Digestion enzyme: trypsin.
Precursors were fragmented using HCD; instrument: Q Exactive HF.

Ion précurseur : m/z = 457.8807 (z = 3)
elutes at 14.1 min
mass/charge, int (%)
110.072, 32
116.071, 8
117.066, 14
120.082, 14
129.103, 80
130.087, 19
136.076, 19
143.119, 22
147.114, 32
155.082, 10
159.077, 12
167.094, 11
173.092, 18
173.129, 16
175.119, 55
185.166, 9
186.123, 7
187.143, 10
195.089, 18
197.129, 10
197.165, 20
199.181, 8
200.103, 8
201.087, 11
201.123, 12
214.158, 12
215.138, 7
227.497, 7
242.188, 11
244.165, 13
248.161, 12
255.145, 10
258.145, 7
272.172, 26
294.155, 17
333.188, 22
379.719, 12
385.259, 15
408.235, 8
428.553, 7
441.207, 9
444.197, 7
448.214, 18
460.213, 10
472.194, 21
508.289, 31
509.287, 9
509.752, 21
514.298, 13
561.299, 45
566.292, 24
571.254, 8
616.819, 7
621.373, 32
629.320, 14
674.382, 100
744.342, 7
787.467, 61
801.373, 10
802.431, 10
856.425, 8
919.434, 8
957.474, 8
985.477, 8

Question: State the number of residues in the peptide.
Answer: Residue count: 13.

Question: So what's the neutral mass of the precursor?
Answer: By the relation M = (m/z − 1.00728) × 3, M is 1370.620 Da.

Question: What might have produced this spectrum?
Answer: GHGGYVGDDEIPR
Probability: 99%

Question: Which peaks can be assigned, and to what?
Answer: 110.072 -> imm. H | 136.076 -> imm. Y | 167.094 -> a2 | 175.119 -> y1 | 195.089 -> b2 | 255.145 -> y2-NH3 | 272.172 -> y2 | 385.259 -> y3 | 444.197 -> a5 | 472.194 -> b5 | 514.298 -> y4 | 571.254 -> b6 | 629.320 -> y5 | 744.342 -> y6 | 801.373 -> y7

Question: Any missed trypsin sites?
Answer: No missed cleavages.

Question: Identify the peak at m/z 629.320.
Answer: The ion observed at m/z 629.320 is y5. It represents the last 5 residues (DEIPR), charge 1+.